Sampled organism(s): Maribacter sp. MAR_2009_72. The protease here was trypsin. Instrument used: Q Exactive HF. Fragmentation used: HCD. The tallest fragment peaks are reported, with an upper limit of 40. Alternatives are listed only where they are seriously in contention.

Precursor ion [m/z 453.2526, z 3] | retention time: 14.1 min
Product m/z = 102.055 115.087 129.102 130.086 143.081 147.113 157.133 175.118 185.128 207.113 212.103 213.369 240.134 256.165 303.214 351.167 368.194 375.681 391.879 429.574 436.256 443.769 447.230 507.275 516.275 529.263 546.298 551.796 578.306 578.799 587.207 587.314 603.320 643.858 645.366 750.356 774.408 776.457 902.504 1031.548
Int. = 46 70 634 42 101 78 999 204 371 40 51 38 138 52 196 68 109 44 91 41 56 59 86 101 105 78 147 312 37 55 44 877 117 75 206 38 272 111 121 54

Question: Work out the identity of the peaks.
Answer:
157.13,a_2
587.31,y_10++
185.13,b_2
551.80,y_9++
774.41,y_6
645.37,y_5
175.12,y_1
303.21,y_2
546.30,y_4
902.50,y_7
516.28,y_8++
143.08,internal AA
507.28,y_8-H2O++
391.88,y_10+++
643.86,y_11++
115.09,internal AA-CO
578.80,y_10-NH3++
1031.55,y_8
256.17,b_3
102.06,immonium E
429.57,y_11+++
578.31,y_10-H2O++

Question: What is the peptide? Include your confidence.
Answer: ALAAEKEVNEKR - very high